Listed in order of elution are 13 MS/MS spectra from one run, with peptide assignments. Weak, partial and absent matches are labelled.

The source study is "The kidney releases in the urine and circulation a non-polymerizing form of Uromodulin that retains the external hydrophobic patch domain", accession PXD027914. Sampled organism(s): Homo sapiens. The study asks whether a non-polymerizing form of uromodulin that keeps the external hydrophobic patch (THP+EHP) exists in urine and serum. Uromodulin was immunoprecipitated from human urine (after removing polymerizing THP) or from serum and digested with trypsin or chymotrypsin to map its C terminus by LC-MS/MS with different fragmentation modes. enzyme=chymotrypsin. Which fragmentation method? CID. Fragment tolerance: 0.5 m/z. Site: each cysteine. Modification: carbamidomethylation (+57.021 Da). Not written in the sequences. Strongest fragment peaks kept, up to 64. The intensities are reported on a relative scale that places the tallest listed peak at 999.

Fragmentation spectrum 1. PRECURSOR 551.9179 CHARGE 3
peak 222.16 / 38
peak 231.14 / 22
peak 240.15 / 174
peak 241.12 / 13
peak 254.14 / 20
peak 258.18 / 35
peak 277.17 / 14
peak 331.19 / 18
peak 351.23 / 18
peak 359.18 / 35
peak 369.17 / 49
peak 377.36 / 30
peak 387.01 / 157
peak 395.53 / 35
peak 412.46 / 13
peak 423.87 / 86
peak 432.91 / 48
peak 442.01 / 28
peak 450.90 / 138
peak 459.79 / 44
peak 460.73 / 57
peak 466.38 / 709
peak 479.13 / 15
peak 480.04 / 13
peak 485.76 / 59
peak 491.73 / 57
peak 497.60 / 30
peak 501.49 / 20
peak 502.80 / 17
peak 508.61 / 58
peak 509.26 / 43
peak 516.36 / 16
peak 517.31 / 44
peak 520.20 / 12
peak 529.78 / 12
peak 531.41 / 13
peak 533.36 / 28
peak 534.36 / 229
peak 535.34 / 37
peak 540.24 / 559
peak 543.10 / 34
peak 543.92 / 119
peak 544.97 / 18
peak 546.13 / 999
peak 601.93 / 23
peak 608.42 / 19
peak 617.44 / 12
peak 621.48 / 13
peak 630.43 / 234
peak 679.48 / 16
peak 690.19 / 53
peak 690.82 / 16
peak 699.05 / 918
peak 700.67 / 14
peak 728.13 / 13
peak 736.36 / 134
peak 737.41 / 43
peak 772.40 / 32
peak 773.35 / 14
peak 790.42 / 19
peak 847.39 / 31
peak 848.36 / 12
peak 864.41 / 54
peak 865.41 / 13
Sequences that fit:
#1 EKHGNSHQGEPRDY, secure, 99%
Molecular formula: C68H100N24O25
Calculated mass: 1652.7291 Da
Share of listed intensity explained: 64%
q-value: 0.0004
Species: Homo sapiens
Identified fragments:
ion	m/z
p-H2O+++	546.13
y12++	699.05
y12+++	466.38
y11++	630.43
b2-H2O	240.15
b8-H2O++	450.90
y6	736.36
b10-H2O++	543.92
y7-H2O++	423.87
y7	864.41
y7++	432.91
b8++	459.79
y6 M+1	737.41
b2	258.18
y8++	501.49
y7 M+1	865.41

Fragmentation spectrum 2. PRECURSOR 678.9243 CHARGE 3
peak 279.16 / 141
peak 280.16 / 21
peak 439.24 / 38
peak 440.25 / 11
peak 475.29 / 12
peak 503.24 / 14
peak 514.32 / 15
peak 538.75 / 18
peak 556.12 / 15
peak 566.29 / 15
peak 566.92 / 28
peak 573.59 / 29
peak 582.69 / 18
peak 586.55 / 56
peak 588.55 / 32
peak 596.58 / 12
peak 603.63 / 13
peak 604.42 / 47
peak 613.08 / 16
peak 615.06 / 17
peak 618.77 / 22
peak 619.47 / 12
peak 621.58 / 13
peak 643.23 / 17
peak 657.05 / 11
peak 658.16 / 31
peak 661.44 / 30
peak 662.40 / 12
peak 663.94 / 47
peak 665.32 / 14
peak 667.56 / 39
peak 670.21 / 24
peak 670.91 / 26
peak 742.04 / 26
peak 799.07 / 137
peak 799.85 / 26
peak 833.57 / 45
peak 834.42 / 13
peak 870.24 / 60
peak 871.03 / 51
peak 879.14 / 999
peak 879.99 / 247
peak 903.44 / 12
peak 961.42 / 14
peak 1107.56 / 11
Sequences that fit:
#1 DYDRDDVGDRCDNCPY, probable, 90%
Molecular formula: C80H115N25O34S2
Calculated mass: 2033.7480 Da
Share of listed intensity explained: 56%
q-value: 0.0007
Species: Homo sapiens
Identified fragments:
ion	m/z
y14++ or b14++	879.14
y2 or b2	279.16
b13++	799.07
b10++	604.42
y3	439.24
b12++	742.04
y3 M+1	440.25

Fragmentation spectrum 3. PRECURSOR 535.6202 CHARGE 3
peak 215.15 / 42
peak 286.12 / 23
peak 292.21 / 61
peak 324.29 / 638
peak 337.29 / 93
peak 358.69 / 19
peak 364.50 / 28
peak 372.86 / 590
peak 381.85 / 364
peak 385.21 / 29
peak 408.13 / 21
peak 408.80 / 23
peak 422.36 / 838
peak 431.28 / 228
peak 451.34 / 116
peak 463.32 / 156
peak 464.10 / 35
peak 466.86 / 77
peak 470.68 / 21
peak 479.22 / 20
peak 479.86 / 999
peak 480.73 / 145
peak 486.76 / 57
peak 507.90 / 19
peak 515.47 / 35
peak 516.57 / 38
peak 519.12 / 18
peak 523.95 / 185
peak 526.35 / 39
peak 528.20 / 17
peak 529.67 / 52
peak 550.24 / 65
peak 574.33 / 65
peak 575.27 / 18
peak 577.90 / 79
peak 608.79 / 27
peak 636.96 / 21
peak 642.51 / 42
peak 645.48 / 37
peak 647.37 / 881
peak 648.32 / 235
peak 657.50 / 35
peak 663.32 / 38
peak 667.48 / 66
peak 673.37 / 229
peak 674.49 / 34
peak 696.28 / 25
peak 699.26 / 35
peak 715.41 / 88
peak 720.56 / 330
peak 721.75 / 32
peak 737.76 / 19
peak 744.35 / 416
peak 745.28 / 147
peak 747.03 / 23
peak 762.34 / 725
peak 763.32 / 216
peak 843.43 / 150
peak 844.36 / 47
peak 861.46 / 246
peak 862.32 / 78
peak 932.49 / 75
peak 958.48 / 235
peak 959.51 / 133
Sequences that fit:
#1 KYPANVAVDPVERF, secure, 99%
Molecular formula: C74H113N19O21
Calculated mass: 1603.8358 Da
Share of listed intensity explained: 85%
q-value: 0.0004
Species: Homo sapiens
Identified fragments:
ion	m/z
b9++	479.86
y5	647.37
b8++	422.36
y6	762.34
y5++	324.29
b7++	372.86
b7	744.35
y6++	381.85
b13++	720.56
y7	861.46
y5 M+1	648.32
b9	958.48
b6	673.37
y7++	431.28
y6 M+1	763.32
b8	843.43
b7 M+1	745.28
b9 M+1	959.51
y3	451.34
b6++	337.29
b11++	577.90
y7 M+1	862.32
y8++	466.86
y8	932.49
b5	574.33
y4	550.24
b2	292.21
b12++	642.51
y12++	657.50
b6 M+1	674.49
y11++	608.79
b5 M+1	575.27

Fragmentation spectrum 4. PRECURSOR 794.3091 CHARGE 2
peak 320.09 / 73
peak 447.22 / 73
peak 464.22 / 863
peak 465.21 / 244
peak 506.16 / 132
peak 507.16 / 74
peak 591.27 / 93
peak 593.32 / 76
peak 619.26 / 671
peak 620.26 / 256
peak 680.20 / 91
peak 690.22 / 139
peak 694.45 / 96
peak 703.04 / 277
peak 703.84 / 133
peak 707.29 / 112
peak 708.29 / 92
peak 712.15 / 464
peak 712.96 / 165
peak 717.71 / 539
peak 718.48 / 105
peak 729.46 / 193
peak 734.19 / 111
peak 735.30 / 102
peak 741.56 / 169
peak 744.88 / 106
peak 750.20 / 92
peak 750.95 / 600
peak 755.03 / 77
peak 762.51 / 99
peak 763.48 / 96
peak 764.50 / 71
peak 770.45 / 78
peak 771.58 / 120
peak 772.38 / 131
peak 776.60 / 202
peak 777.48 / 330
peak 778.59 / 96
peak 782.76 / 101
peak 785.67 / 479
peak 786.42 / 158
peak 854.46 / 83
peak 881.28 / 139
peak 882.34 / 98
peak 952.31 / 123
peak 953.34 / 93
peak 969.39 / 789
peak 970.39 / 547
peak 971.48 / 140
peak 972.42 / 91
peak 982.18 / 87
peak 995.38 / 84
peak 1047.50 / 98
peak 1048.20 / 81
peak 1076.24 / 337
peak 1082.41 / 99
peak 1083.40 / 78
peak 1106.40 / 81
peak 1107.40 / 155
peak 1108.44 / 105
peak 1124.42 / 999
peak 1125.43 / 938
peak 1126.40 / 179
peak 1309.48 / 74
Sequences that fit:
#1 DGM[Oxidation]WIDM[Oxidation]NEPSNF, secure, 99%
Molecular formula: C67H94N16O25S2
Calculated mass: 1586.6017 Da
Share of listed intensity explained: 49%
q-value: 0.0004
Species: Homo sapiens
Identified fragments:
ion	m/z
b9	1124.42
y4	464.22
y8	969.39
b5	619.26
y8 M+1	970.39
p-H2O++	785.67
b5 M+1	620.26
y4 M+1	465.21
b9-NH3	1107.40
b7	881.28
b4	506.16
y8-NH3	952.31
y6	707.29
b6	734.19
b9-NH3 M+1	1108.44
y9	1082.41
b7 M+1	882.34
a5	591.27
y8-NH3 M+1	953.34
b8	995.38
y7	854.46
b9-H2O	1106.40
y9 M+1	1083.40
y5	593.32
b3	320.09
y4-NH3	447.22

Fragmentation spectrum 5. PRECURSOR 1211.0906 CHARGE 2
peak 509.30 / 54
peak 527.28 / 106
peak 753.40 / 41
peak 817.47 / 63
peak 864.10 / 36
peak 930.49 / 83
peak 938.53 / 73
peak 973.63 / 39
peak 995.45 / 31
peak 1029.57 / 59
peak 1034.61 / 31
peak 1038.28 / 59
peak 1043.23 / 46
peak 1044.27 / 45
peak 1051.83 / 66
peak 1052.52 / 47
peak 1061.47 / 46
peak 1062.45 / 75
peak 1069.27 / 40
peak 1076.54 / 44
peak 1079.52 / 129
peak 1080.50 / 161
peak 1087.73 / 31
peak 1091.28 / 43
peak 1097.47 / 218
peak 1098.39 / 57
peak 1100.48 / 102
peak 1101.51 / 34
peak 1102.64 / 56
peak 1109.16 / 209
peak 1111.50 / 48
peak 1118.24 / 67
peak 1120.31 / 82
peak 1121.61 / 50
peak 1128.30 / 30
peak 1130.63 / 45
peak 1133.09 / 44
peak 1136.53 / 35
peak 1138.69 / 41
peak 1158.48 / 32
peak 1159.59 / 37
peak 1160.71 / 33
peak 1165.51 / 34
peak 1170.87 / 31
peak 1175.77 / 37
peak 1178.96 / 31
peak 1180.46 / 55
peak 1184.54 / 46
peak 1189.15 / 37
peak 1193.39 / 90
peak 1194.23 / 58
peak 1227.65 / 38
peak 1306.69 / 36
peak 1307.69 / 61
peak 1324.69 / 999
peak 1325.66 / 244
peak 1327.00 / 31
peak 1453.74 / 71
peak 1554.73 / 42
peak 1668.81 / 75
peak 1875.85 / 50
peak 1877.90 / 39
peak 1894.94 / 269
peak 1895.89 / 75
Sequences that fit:
#1 [Gln->pyro-Glu]-QASKEPENTEPPTVIRDNINW, secure, 99%
Molecular formula: C105H161N29O37
Calculated mass: 2420.1608 Da
Share of listed intensity explained: 65%
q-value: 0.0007
Species: Homo sapiens
Identified fragments:
ion	m/z
y11	1324.69
y16	1894.94
y11 M+1	1325.66
b10	1097.47
b20++	1109.16
b10-NH3	1080.50
b10-H2O	1079.52
b5	527.28
y7	930.49
y19++	1120.31
y14	1668.81
y16 M+1	1895.89
y12	1453.74
y6	817.47
y11-NH3	1307.69
y8	1029.57
b10 M+1	1098.39
b5-H2O	509.30
b17	1875.85
y9	1130.63
y18++	1076.54
y13	1554.73
b7	753.40
y16-NH3	1877.90
y10	1227.65
y11-H2O	1306.69

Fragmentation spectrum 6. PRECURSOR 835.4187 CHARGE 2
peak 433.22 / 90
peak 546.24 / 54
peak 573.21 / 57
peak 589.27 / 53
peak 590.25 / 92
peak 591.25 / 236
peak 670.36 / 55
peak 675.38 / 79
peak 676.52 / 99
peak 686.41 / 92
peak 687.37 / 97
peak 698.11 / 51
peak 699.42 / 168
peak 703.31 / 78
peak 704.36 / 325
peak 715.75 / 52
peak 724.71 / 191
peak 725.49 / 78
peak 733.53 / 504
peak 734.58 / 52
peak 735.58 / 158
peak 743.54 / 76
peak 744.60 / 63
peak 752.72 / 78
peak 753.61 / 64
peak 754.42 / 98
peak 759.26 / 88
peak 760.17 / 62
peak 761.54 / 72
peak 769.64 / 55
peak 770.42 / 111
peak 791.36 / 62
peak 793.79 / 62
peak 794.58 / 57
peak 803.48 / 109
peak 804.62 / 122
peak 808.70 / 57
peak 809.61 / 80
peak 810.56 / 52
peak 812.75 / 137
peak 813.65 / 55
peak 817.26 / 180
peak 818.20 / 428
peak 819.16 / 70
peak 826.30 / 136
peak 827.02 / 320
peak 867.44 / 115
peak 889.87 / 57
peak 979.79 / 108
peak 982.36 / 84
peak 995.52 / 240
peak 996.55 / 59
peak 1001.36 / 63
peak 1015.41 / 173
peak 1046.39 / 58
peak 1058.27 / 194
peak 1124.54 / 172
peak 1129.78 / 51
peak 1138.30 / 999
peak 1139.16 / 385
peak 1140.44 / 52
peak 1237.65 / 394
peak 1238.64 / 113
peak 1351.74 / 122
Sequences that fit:
#1 TGNPRLDLQEINNW, secure, 99%
Molecular formula: C72H112N22O24
Calculated mass: 1668.8220 Da
Share of listed intensity explained: 29%
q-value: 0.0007
Species: Homo sapiens
Identified fragments:
ion	m/z
b13++	733.53
b11	1237.65
b9	995.52
b10	1124.54
y11++	699.42
p-H2O++	826.30
b12	1351.74
b8	867.44
b11 M+1	1238.64
y6	803.48
b12++	676.52
b7	754.42
y3	433.22
y5	675.38
b9 M+1	996.55
y4	546.24

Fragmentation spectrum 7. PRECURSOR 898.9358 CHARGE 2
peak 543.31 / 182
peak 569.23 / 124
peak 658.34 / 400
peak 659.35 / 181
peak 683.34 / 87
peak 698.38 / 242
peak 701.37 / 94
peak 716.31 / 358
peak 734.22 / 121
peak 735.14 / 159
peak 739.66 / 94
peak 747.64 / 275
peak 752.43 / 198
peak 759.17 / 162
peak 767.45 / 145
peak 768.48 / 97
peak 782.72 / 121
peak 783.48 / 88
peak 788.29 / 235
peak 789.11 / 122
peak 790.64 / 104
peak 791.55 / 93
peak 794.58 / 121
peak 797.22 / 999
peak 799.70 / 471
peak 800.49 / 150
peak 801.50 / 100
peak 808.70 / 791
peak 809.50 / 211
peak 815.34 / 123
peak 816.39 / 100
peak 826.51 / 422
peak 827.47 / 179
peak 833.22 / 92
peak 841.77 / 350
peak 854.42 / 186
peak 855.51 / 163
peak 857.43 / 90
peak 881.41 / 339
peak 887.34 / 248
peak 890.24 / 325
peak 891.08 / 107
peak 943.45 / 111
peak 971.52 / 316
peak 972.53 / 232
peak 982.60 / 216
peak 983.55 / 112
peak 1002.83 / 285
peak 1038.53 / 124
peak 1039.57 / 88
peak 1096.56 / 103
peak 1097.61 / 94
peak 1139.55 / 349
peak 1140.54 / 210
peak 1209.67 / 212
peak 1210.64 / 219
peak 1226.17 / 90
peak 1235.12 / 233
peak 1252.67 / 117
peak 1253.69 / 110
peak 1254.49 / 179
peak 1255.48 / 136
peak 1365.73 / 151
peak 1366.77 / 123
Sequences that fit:
#1 GRVMVDPVQNLGDSFY, secure, 99%
Molecular formula: C79H121N21O25S
Calculated mass: 1795.8563 Da
Share of listed intensity explained: 31%
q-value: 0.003
Species: Homo sapiens
Identified fragments:
ion	m/z
b15++	808.70
b6	658.34
y10	1139.55
p-H2O++	890.24
b9	982.60
b11	1209.67
y10 M+1	1140.54
b8	854.42
b5	543.31
b6 M+1	659.35
y11	1254.49
y11 M+1	1255.48
y7	815.34
b9 M+1	983.55
y8	943.45
b10	1096.56
y6	701.37
y6-H2O	683.34

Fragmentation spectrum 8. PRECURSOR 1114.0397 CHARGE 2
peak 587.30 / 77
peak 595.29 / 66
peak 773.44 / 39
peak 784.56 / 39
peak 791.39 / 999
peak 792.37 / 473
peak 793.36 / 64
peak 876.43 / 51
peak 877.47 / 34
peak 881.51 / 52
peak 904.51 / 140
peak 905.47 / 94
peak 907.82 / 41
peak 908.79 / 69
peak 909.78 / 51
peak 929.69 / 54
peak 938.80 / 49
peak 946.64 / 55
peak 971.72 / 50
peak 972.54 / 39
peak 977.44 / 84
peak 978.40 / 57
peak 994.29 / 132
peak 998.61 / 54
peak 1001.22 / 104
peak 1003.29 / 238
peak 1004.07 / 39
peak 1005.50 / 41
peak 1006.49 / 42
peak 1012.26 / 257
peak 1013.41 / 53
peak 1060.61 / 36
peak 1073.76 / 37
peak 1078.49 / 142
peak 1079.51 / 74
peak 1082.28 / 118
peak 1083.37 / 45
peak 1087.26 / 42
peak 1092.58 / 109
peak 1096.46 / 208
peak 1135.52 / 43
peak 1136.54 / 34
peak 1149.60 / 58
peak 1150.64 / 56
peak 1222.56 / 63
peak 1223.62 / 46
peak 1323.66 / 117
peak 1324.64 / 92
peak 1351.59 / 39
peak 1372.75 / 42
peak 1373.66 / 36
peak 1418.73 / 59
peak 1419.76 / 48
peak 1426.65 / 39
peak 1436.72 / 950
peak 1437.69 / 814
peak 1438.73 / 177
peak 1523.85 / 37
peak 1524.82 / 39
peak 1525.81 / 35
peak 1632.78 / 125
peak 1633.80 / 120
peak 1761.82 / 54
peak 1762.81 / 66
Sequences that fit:
#1 LLSDRSGM[Oxidation]TTGSTLPVEGGFW, secure, 99%
Molecular formula: C97H151N25O33S
Calculated mass: 2226.0627 Da
Share of listed intensity explained: 72%
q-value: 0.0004
Species: Homo sapiens
Identified fragments:
ion	m/z
y7	791.39
b14	1436.72
b14 M+1	1437.69
y7 M+1	792.37
b20++	1012.26
b10	1078.49
y8	904.51
b16	1632.78
b16 M+1	1633.80
b13	1323.66
y10	1092.58
y19++	1001.22
y8 M+1	905.47
b13 M+1	1324.64
b9	977.44
b10 M+1	1079.51
y5	595.29
b17 M+1	1762.81
b12	1222.56
b14-H2O	1418.73
y11	1149.60
b9 M+1	978.40
b17	1761.82
b8	876.43
b12 M+1	1223.62
b11	1135.52
y9	1005.50
y13	1351.59
y7-H2O	773.44
b10-H2O	1060.61
b8 M+1	877.47
b11 M+1	1136.54

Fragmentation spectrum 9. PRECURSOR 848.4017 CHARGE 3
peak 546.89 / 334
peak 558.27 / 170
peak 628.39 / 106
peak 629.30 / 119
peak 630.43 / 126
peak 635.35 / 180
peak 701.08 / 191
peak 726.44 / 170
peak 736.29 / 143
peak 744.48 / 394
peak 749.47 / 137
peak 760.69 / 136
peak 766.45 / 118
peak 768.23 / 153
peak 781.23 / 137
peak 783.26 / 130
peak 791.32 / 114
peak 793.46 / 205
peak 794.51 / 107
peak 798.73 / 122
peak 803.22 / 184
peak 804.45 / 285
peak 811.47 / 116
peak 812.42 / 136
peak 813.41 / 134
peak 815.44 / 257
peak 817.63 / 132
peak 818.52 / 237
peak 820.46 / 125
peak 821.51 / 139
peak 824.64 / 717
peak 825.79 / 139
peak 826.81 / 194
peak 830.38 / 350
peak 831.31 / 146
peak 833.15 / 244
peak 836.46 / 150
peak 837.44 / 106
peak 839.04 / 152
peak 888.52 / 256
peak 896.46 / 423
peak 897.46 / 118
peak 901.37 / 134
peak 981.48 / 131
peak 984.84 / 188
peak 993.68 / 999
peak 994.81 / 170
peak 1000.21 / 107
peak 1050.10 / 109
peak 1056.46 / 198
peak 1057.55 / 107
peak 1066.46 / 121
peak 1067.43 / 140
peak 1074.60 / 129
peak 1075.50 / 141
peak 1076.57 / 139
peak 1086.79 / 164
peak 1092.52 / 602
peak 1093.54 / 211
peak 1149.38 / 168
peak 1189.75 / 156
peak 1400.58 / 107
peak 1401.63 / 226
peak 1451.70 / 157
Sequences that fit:
#1 ELEWPIQCPGAGLPVCTPEKDF, probable, 90%
Molecular formula: C114H171N27O35S2
Calculated mass: 2542.1872 Da
Share of listed intensity explained: 46%
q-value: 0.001
Species: Homo sapiens
Identified fragments:
ion	m/z
y18++	993.68
y15++ or b15++	824.64
y9	1092.52
b7 or y7	896.46
y14++	744.48
y9++	546.89
b15-H2O++ or y15-H2O++	815.44
y16++	888.52
y9 M+1	1093.54
b8	1056.46
y5	635.35
b13++	726.44
b4	558.27
y19++	1086.79
b13	1451.70
b21++	1189.75
y6	736.29
y9-NH3	1075.50
b8 M+1	1057.55

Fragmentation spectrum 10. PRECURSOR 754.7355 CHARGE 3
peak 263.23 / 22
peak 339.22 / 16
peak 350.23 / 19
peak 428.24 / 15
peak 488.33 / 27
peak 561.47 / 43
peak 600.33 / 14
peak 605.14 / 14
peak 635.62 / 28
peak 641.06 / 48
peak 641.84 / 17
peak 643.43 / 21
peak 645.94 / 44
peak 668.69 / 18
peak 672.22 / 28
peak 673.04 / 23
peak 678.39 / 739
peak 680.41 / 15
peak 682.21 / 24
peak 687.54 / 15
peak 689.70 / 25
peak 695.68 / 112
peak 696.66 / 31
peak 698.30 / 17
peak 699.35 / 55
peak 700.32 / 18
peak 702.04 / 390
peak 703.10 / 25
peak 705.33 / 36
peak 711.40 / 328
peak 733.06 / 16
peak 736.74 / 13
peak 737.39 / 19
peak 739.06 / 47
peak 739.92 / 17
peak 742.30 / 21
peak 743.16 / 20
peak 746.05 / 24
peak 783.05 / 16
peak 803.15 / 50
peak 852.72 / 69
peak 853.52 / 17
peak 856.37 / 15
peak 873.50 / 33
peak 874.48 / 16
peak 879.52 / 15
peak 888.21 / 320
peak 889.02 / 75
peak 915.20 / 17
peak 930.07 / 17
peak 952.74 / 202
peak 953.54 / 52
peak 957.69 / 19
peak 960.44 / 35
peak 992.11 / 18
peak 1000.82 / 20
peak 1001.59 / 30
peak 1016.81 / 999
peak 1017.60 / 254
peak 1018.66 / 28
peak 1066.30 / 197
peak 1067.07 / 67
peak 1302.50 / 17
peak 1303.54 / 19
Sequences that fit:
#1 SM[Oxidation]SLLEDKGLAEVSKVAEQVL, secure, 99%
Molecular formula: C97H168N24O35S
Calculated mass: 2261.1825 Da
Share of listed intensity explained: 64%
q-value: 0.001
Species: Homo sapiens
Identified fragments:
ion	m/z
b19++	1016.81
b19+++	678.39
b20+++	711.40
b17++	888.21
b18++	952.74
b20++	1066.30
b13++	695.68
b16++	852.72
b15++	803.15
b14++	739.06
b12++	645.94
b9-NH3	960.44
y8	873.50
y4	488.33
y12++	643.43
y8 M+1	874.48

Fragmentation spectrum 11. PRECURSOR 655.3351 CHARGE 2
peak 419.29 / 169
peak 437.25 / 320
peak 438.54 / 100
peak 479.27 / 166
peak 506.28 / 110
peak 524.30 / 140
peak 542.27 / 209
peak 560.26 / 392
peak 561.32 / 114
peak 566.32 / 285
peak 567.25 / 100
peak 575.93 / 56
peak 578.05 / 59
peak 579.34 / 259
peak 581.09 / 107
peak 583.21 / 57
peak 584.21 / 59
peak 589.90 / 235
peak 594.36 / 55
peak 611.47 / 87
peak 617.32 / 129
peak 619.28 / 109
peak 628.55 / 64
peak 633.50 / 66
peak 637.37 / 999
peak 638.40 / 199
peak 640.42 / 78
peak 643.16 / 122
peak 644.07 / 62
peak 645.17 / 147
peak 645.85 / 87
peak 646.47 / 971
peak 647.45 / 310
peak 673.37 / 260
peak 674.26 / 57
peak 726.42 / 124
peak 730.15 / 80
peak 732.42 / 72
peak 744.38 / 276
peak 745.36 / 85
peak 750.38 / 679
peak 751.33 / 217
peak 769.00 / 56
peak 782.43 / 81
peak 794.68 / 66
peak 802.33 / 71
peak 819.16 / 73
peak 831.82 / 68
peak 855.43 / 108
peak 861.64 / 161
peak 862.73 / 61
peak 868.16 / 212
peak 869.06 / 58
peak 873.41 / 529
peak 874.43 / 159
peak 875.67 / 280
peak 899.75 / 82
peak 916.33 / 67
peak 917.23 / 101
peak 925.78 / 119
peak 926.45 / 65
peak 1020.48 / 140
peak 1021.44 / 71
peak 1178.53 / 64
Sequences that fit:
#1 ASGGSSILAEFGTL, probable, 90%
Molecular formula: C57H92N14O21
Calculated mass: 1308.6561 Da
Share of listed intensity explained: 61%
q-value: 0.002
Species: Homo sapiens
Identified fragments:
ion	m/z
y6	637.37
p-H2O++	646.47
y7	750.38
b10	873.41
b7	560.26
y4	437.25
y5	566.32
b9	744.38
b8	673.37
y7 M+1	751.33
b7-H2O	542.27
y6 M+1	638.40
y4-H2O or a6	419.29
b10 M+1	874.43
b11	1020.48
b9-H2O	726.42
b7 M+1	561.32
y6-H2O	619.28
b10-H2O	855.43
y5 M+1	567.25
b9 M+1	745.36
y7-H2O	732.42
b11 M+1	1021.44
b13	1178.53
b8 M+1	674.26

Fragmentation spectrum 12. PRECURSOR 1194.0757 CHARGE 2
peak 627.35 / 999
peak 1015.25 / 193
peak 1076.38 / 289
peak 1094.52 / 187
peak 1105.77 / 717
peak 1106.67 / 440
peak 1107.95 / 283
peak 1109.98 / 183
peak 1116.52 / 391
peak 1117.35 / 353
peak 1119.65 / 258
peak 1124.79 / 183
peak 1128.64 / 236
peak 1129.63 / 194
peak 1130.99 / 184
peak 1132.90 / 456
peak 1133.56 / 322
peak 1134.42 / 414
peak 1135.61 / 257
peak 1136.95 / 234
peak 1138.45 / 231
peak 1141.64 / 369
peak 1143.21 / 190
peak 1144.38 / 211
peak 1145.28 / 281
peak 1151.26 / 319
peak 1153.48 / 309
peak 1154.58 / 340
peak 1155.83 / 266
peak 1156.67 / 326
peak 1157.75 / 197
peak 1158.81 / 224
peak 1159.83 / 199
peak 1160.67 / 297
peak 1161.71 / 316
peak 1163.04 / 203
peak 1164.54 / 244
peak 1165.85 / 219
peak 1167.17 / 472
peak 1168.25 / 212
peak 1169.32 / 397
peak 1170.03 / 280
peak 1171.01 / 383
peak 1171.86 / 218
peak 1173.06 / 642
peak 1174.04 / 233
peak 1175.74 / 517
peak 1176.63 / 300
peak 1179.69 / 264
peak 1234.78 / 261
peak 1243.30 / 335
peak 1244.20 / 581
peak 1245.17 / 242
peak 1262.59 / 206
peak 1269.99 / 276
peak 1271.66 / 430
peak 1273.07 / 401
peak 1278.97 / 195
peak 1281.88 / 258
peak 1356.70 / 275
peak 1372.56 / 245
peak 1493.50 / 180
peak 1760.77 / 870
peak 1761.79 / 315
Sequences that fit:
#1 SVTDLDAGENGLVTCEVPPGLPF, uncertain, 60%
Identified fragments:
ion	m/z
y6	627.35
b17	1760.77
b13	1271.66
y10	1116.52
b12-H2O	1154.58
b17 M+1	1761.79
b14	1372.56
y9	1015.25

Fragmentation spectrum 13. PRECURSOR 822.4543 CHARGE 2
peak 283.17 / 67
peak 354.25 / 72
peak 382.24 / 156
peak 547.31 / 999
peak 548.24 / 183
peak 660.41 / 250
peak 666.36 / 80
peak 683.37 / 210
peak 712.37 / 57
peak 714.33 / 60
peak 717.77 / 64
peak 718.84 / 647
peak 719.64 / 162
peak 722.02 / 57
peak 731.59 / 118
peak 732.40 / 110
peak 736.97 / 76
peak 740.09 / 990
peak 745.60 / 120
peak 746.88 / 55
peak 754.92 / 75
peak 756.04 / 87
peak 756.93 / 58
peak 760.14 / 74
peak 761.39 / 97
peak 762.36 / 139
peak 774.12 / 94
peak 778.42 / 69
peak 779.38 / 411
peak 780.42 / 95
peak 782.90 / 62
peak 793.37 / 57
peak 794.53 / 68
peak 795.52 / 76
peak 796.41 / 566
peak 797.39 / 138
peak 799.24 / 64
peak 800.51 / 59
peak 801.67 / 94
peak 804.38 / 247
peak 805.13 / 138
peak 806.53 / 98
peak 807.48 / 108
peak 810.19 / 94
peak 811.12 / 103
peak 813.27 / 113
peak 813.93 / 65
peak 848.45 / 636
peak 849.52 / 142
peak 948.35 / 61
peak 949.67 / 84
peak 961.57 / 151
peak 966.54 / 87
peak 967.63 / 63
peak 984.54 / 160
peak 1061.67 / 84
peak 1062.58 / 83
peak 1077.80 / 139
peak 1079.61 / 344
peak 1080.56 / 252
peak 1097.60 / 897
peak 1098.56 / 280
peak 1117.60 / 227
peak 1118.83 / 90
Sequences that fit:
#1 ILNDNLISTLPANVF, probable, 90%
Molecular formula: C75H122N18O23
Calculated mass: 1642.8930 Da
Share of listed intensity explained: 45%
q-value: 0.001
Species: Homo sapiens
Identified fragments:
ion	m/z
y5	547.31
b10	1097.60
y8	848.45
b7	796.41
b10-H2O	1079.61
b10 M+1	1098.56
y6	660.41
b6	683.37
y5 M+1	548.24
b9	984.54
y9	961.57
y8 M+1	849.52
b7 M+1	797.39
y7	761.39
b9-H2O	966.54
b6-NH3	666.36
b7-H2O	778.42